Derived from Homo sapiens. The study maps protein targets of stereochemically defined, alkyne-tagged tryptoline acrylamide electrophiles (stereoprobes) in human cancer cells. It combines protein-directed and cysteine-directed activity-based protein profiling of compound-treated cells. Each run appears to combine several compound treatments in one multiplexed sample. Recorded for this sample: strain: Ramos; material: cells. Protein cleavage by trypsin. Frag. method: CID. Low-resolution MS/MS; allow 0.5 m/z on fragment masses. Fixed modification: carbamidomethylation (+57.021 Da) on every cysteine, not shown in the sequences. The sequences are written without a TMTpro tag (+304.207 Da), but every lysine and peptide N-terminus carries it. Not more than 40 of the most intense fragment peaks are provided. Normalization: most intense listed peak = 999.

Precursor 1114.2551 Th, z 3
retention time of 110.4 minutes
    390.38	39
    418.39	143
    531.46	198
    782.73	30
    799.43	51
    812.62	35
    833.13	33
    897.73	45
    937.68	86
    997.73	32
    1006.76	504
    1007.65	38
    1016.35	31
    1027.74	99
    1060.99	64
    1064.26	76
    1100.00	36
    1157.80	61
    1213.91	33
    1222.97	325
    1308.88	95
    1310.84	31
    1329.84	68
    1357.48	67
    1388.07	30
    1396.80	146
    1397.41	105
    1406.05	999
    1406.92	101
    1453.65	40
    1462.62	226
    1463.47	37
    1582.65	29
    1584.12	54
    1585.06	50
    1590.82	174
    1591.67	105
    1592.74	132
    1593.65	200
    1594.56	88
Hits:
  LLPPGDTSEDSLFTPRPGEGSAPGVLPSSR 0.90
Modifications: only the fixed ones
Molecular formula: C140[13C]7H235N37[15N]2O49
Theoretical neutral mass: 3339.7271 Da
Error: +4.9 ppm
Matched intensity: 72%
Organism: Homo sapiens
Measured neutral mass: 3339.743 Da
Residues whose order the peaks leave open: G5-D6, T7-E9, S11-F13, T14-R16, P17-E19, G20-A22, P23-S29
Ions assigned: 390.38 [a(1)] | 418.39 [b(1)] | 531.46 [b(2)] | 812.62 [y(8)] | 833.13 [y(17)(2+)] | 897.73 [b(6)] | 937.68 [y(28)(3+)] | 997.73 [y(20)-18(2+)] | 1006.76 [y(20)(2+)] | 1016.35 [b(16)(2+)] | 1027.74 [y(11)] | 1064.26 [y(21)(2+)] | 1157.80 [b(19)(2+)] | 1222.97 [y(24)(2+)] | 1308.88 [y(26)(2+)] | 1310.84 [y(14)] | 1329.84 [b(10)] | 1357.48 [y(27)(2+)] | 1396.80 [y(28)-18(2+)] | 1406.05 [y(28)(2+)] | 1462.62 [y(29)(2+)] | 1584.12 [b(29)(2+)]